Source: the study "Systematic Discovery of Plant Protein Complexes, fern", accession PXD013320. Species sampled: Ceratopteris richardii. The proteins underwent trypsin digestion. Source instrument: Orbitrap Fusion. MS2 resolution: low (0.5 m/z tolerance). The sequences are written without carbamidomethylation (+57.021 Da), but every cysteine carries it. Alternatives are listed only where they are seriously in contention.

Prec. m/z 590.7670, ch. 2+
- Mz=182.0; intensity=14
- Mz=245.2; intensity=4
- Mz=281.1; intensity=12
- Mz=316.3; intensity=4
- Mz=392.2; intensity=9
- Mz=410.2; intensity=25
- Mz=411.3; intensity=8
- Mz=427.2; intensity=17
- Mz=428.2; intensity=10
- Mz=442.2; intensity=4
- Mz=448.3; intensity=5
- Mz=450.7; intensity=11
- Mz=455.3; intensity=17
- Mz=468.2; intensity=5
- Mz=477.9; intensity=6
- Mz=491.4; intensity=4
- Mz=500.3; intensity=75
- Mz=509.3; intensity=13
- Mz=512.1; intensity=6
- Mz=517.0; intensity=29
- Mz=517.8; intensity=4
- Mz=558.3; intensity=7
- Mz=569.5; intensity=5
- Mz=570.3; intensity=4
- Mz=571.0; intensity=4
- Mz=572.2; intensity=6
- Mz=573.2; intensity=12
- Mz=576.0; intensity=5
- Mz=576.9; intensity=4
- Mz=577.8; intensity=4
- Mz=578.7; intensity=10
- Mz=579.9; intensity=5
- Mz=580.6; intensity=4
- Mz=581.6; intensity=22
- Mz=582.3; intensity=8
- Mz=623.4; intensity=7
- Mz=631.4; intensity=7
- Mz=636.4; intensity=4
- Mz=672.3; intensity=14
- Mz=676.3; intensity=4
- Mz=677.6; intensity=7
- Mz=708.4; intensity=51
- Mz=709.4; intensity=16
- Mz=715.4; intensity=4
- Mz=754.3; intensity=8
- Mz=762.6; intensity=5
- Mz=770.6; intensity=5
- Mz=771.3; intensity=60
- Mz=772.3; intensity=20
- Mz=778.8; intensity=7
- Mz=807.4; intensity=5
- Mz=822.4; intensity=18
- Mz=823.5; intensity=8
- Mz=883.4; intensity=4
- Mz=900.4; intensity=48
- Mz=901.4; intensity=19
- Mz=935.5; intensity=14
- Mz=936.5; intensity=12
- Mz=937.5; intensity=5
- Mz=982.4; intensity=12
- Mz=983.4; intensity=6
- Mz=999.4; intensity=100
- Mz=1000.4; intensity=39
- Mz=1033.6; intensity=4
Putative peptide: NEQWNVEVY (confident)
Formula: C53H73N13O18; Theoretical neutral mass: 1179.5197 Da; Precursor error: -0.2 ppm; Intensity explained: 50%; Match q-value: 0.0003; Observed mass: 1179.519 Da
Annotated peaks: y1 182.0, y2 281.1, y3-H2O 392.2, y3 410.2, y3 iso1 411.3, y4 509.3, b4 558.3, p-H2O++ 581.6, y5 623.4, b5 672.3, b6-NH3 754.3, b6 771.3, b6 iso1 772.3, b7-NH3 883.4, b7 900.4, b7 iso1 901.4, b8-NH3 982.4, b8-NH3 iso1 983.4, b8 999.4, b8 iso1 1000.4